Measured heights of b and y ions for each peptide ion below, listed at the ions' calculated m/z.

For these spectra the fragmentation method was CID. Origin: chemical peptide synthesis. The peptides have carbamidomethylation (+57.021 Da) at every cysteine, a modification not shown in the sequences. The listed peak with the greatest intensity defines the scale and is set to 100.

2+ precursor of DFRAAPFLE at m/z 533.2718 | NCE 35
261.145; 12 <y2>
263.103; 1 <b2>
329.669; 1 <b6^2+>
402.224; 1 <y7^2+>
403.203; 1 <b7^2+>
408.213; 1 <y3>
419.204; 3 <b3>
459.745; 100 <b8^2+>
475.758; 1 <y8^2+>
490.241; 3 <b4>
505.266; 63 <y4>
561.278; 62 <b5>
576.303; 2 <y5>
647.340; 3 <y6>
658.331; 2 <b6>
803.441; 2 <y7>
805.399; 27 <b7>
918.483; 59 <b8>

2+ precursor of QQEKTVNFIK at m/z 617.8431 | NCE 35
257.124; 16 <b2>
260.197; 22 <y2>
308.158; 4 <b5^2+>
361.216; 8 <y6^2+>
386.167; 13 <b3>
407.265; 27 <y3>
425.263; 68 <y7^2+>
488.248; 36 <b8^2+>
489.785; 45 <y8^2+>
514.262; 17 <b4>
521.308; 52 <y4>
544.790; 70 <b9^2+>
620.377; 13 <y5>
714.378; 9 <b6>
721.424; 100 <y6>
828.421; 9 <b7>
849.519; 48 <y7>
975.489; 13 <b8>
978.562; 61 <y8>
1088.573; 33 <b9>
1106.620; 7 <y9>

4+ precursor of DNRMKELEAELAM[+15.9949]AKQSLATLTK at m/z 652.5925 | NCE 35
230.077; 2 <b2>
248.160; 7 <y2>
259.113; 1 <b4^2+>
267.168; 1 <y5^2+>
296.485; 1 <b7^3+>
323.160; 2 <b5^2+>
330.538; 5 <y9^3+>
339.499; 1 <b8^3+>
354.217; 3 <y10^3+>
361.245; 4 <y3>
367.226; 1 <y7^2+>
386.178; 10 <b3>
387.682; 10 <b6^2+>
403.229; 1 <y11^3+>
406.192; 1 <b10^3+>
431.256; 4 <y8^2+>
444.224; 13 <b7^2+>
462.292; 7 <y4>
464.602; 3 <y13^3+>
467.566; 2 <b12^3+>
495.303; 9 <y9^2+>
508.745; 14 <b8^2+>
516.578; 3 <b13^3+>
517.219; 16 <b4>
531.296; 7 <y15^3+>
533.329; 13 <y5>
540.257; 1 <b14^3+>
544.264; 13 <b9^2+>
574.310; 2 <y16^3+>
582.955; 5 <b15^3+>
604.339; 16 <y11^2+>
608.785; 15 <b10^2+>
612.005; 7 <y17^3+>
639.858; 19 <y12^2+>
645.314; 12 <b5>
646.413; 6 <y6>
654.652; 1 <b17^3+>
655.019; 2 <y18^3+>
665.327; 18 <b11^2+>
692.347; 9 <b18^3+>
696.400; 39 <y13^2+>
697.717; 10 <y19^3+>
700.846; 15 <b12^2+>
733.445; 32 <y7>
741.397; 5 <y20^3+>
760.921; 48 <y14^2+>
774.356; 24 <b6>
774.363; 24 <b13^2+>
787.403; 9 <b21^3+>
793.431; 13 <y21^3+>
796.440; 100 <y15^2+>
809.882; 25 <b14^2+>
821.086; 7 <b22^3+>
831.445; 2 <y22^3+>
861.504; 89 <y8>
873.929; 21 <b15^2+>
887.440; 7 <b7>
917.503; 19 <y17^2+>
937.959; 1 <b16^2+>
982.024; 7 <y18^2+>
989.599; 5 <y9>
1016.483; 4 <b8>
1038.017; 1 <b18^2+>
1046.072; 1 <y19^2+>
1060.636; 4 <y10>
1073.535; 3 <b19^2+>
1087.520; 3 <b9>
1111.592; 1 <y20^2+>
1124.059; 4 <b20^2+>
1180.601; 1 <b21^2+>
1189.643; 1 <y21^2+>
1207.672; 1 <y11>
1216.563; 1 <b10>
1246.664; 1 <y22^2+>
1278.709; 1 <y12>
1329.647; 1 <b11>
1391.793; 1 <y13>
1400.684; 1 <b12>
1618.756; 1 <b14>

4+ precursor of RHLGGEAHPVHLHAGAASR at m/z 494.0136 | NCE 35
155.429; 1 <b4^3+>
167.098; 1 <y3^2+>
174.436; 1 <b5^3+>
175.119; 2 <y1>
204.129; 1 <b3^2+>
217.450; 1 <b6^3+>
231.127; 1 <y5^2+>
241.130; 1 <b7^3+>
261.151; 1 <b5^2+>
261.480; 1 <y8^3+>
262.151; 2 <y2>
266.646; 1 <y6^2+>
294.167; 1 <b2>
307.167; 1 <y9^3+>
325.672; 2 <b6^2+>
333.188; 4 <y3>
335.175; 17 <y7^2+>
352.190; 1 <b10^3+>
361.191; 7 <b7^2+>
372.540; 10 <y11^3+>
391.717; 4 <y8^2+>
404.225; 4 <y4>
407.251; 9 <b3>
418.227; 10 <y12^3+>
429.720; 36 <b8^2+>
441.906; 30 <y13^3+>
460.246; 17 <y9^2+>
461.247; 35 <y5>
464.273; 5 <b4>
478.246; 22 <b9^2+>
481.257; 58 <b13^3+>
484.920; 66 <y14^3+>
503.927; 2 <y15^3+>
504.936; 6 <b14^3+>
509.781; 6 <y10^2+>
521.294; 2 <b5>
522.934; 12 <y16^3+>
523.943; 8 <b15^3+>
527.781; 5 <b10^2+>
532.284; 36 <y6>
547.622; 6 <b16^3+>
558.307; 100 <y11^2+>
560.629; 5 <y17^3+>
571.301; 5 <b17^3+>
596.310; 28 <b11^2+>
600.312; 5 <b18^3+>
606.315; 11 <y18^3+>
626.837; 4 <y12^2+>
650.337; 24 <b6>
652.852; 27 <b12^2+>
662.355; 4 <y13^2+>
669.343; 11 <y7>
721.374; 22 <b7>
721.382; 22 <b13^2+>
755.387; 1 <y15^2+>
756.900; 1 <b14^2+>
782.427; 3 <y8>
783.898; 3 <y16^2+>
785.411; 1 <b15^2+>
840.440; 2 <y17^2+>
856.448; 1 <b17^2+>
858.433; 5 <b8>
908.969; 1 <y18^2+>
919.486; 1 <y9>
1018.554; 1 <y10>
1054.554; 1 <b10>
1191.613; 1 <b11>

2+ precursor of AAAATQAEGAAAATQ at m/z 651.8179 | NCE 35
214.119; 4 <b3>
248.124; 48 <y2>
285.156; 12 <b4>
319.161; 32 <y3>
386.203; 10 <b5>
390.198; 38 <y4>
461.235; 60 <y5>
514.262; 34 <b6>
532.273; 9 <y6>
585.299; 27 <b7>
589.294; 60 <y7>
714.342; 59 <b8>
718.337; 28 <y8>
771.363; 24 <b9>
789.374; 45 <y9>
842.400; 83 <b10>
913.437; 89 <b11>
917.432; 17 <y10>
984.474; 83 <b12>
1018.480; 23 <y11>
1055.512; 100 <b13>
1089.517; 12 <y12>
1156.559; 64 <b14>
1160.554; 1 <y13>
1231.591; 1 <y14>

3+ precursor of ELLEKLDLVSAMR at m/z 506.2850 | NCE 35
175.119; 4 <y1>
189.102; 1 <y3^2+>
232.618; 6 <y4^2+>
243.134; 7 <b2>
282.152; 11 <y5^2+>
306.159; 9 <y2>
307.181; 1 <b5^2+>
338.694; 11 <y6^2+>
356.218; 1 <b3>
377.197; 16 <y3>
396.208; 2 <y7^2+>
421.237; 4 <b7^2+>
452.750; 3 <y8^2+>
464.229; 100 <y4>
477.779; 10 <b8^2+>
485.261; 22 <b4>
516.797; 8 <y9^2+>
527.313; 8 <b9^2+>
563.297; 35 <y5>
570.829; 2 <b10^2+>
581.318; 10 <y10^2+>
606.348; 1 <b11^2+>
637.860; 24 <y11^2+>
676.381; 1 <y6>
694.403; 1 <y12^2+>
726.440; 2 <b6>
791.408; 1 <y7>
841.467; 1 <b7>
904.492; 1 <y8>
954.551; 2 <b8>
1053.619; 1 <b9>

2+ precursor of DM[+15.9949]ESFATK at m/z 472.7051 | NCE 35
147.113; 4 <y1>
248.160; 12 <y2>
263.070; 32 <b2>
277.153; 1 <y5^2+>
319.198; 12 <y3>
341.674; 1 <y6^2+>
392.112; 12 <b3>
415.192; 18 <y7^2+>
466.266; 11 <y4>
479.144; 1 <b4>
553.298; 35 <y5>
626.213; 2 <b5>
682.341; 100 <y6>
697.250; 6 <b6>
798.297; 6 <b7>
829.376; 1 <y7>

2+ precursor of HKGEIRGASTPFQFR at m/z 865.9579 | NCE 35
266.161; 4 <b2>
322.187; 2 <y2>
323.183; 1 <b3>
389.720; 1 <b7^2+>
441.727; 1 <y7^2+>
450.246; 3 <y3>
452.225; 9 <b4>
477.246; 1 <y8^2+>
519.278; 2 <b10^2+>
565.309; 6 <b5>
583.807; 4 <y10^2+>
597.314; 2 <y4>
640.349; 100 <y11^2+>
641.339; 17 <b12^2+>
694.367; 25 <y5>
704.870; 8 <y12^2+>
705.368; 26 <b13^2+>
721.410; 21 <b6>
733.381; 14 <y13^2+>
778.432; 11 <b7>
778.902; 11 <b14^2+>
795.415; 7 <y6>
797.428; 19 <y14^2+>
849.469; 25 <b8>
882.447; 8 <y7>
936.501; 3 <b9>
953.484; 9 <y8>
1010.505; 63 <y9>
1037.549; 7 <b10>
1134.601; 1 <b11>
1166.607; 1 <y10>
1279.691; 10 <y11>
1281.670; 10 <b12>
1408.733; 1 <y12>
1409.728; 6 <b13>
1465.755; 2 <y13>
1556.797; 12 <b14>

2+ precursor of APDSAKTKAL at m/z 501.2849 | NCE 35
169.097; 4 <b2>
203.139; 11 <y2>
284.124; 6 <b3>
285.648; 3 <b6^2+>
316.211; 1 <y6^2+>
331.234; 16 <y3>
336.172; 5 <b7^2+>
359.727; 10 <y7^2+>
400.219; 27 <b8^2+>
417.240; 46 <y8^2+>
432.282; 7 <y4>
435.738; 59 <b9^2+>
442.193; 8 <b5>
465.766; 100 <y9^2+>
560.377; 17 <y5>
570.288; 8 <b6>
631.414; 9 <y6>
671.336; 9 <b7>
718.446; 11 <y7>
799.431; 21 <b8>
833.473; 21 <y8>
870.468; 12 <b9>
930.525; 4 <y9>

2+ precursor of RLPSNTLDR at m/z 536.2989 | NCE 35
175.119; 43 <y1>
252.642; 1 <y4^2+>
270.192; 9 <b2>
284.664; 1 <b5^2+>
290.146; 2 <y2>
309.664; 1 <y5^2+>
335.188; 2 <b6^2+>
353.180; 1 <y6^2+>
367.245; 1 <b3>
391.730; 1 <b7^2+>
401.706; 7 <y7^2+>
403.230; 2 <y3>
449.243; 1 <b8^2+>
454.277; 3 <b4>
458.248; 2 <y8^2+>
504.278; 4 <y4>
568.320; 8 <b5>
618.321; 4 <y5>
669.368; 12 <b6>
705.353; 4 <y6>
782.452; 14 <b7>
802.405; 45 <y7>
897.479; 100 <b8>
915.489; 26 <y8>

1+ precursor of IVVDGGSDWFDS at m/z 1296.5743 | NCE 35
368.145; 1 <y3>
427.255; 2 <b4>
484.277; 2 <b5>
541.298; 3 <b6>
554.225; 4 <y4>
628.330; 5 <b7>
669.251; 2 <y5>
743.357; 33 <b8>
756.284; 2 <y6>
813.305; 5 <y7>
870.326; 30 <y8>
929.436; 55 <b9>
985.353; 44 <y9>
1076.505; 69 <b10>
1084.422; 55 <y10>
1183.490; 2 <y11>
1191.532; 100 <b11>

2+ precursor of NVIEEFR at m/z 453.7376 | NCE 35
175.119; 1 <y1>
214.119; 27 <b2>
322.187; 4 <y2>
327.203; 12 <b3>
347.182; 2 <y5^2+>
396.716; 1 <y6^2+>
580.273; 22 <y4>
585.288; 2 <b5>
693.357; 100 <y5>
732.356; 1 <b6>
792.425; 1 <y6>